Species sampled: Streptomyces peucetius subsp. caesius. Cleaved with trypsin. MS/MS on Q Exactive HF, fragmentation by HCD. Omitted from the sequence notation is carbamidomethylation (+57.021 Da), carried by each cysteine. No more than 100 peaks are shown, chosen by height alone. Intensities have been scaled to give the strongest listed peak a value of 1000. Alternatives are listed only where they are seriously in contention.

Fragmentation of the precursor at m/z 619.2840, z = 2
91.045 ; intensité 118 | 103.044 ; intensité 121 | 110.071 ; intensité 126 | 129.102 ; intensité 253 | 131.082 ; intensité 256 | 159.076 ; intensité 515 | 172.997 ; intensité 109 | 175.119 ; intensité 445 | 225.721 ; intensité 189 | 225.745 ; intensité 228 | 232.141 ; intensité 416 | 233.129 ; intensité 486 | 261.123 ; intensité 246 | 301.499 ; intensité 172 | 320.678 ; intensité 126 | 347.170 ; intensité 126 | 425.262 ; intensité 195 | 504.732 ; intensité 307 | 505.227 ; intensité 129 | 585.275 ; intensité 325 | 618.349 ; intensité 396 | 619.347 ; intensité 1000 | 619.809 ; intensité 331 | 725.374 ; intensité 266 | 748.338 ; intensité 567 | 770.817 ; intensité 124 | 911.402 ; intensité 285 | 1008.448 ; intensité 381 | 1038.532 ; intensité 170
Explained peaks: 175.119 = y1 +R, 232.141 = y2 +G, 347.170 = y3 +D, 585.275 = y5 +TH, 748.338 = y6 +Y, 911.402 = y7 +Y, 1008.448 = y8 +P, 504.732 = y8^2, 159.076 = b2 +SA, 131.082 = a2, 233.129 = internal-PY-28, 261.123 = internal-PY, 110.071 = H immonium
Likeliest peptide: SAAPYYTHDGR [confident, 99%]
Chemical formula: C54H76N16O18; Mass error: +0.9 ppm; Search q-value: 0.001; Observed mass: 1236.553 Da; Order not shown by the fragments: S1-A2, T7-H8